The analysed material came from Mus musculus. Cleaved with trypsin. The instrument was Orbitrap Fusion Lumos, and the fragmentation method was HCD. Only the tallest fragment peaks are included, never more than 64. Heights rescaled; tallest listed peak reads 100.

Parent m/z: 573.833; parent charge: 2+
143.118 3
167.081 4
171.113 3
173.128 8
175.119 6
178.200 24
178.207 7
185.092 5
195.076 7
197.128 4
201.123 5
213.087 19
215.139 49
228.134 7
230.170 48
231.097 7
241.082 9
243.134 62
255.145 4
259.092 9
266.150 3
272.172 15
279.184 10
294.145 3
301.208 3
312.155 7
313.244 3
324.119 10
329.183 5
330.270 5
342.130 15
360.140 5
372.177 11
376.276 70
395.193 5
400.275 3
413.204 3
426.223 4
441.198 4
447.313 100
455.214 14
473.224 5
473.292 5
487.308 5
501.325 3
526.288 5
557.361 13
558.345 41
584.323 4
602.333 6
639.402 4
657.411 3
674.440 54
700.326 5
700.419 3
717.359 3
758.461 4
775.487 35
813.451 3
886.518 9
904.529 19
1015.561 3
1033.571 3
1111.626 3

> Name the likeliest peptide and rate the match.
1) LEETVQAK[+229.1629] (prob. 0.99)

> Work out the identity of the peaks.
376.276 y1, 447.313 y2, 674.440 y4, 775.487 y5, 904.529 y6, 1033.571 y7, 243.134 b2, 372.177 b3, 473.224 b4, 557.361 y3-H2O, 558.345 y3-NH3, 657.411 y4-NH3, 758.461 y5-NH3, 886.518 y6-H2O, 1015.561 y7-H2O, 455.214 b4-H2O, 215.139 a2, 173.128 int(TV-CO), 201.123 int(TV), 213.087 int(ET-H2O), 228.134 int(VQ), 231.097 int(ET), 241.082 int(EE-H2O), 259.092 int(EE), 329.183 int(TVQ), 342.130 int(EET-H2O), 360.140 int(EET), 230.170 whole tag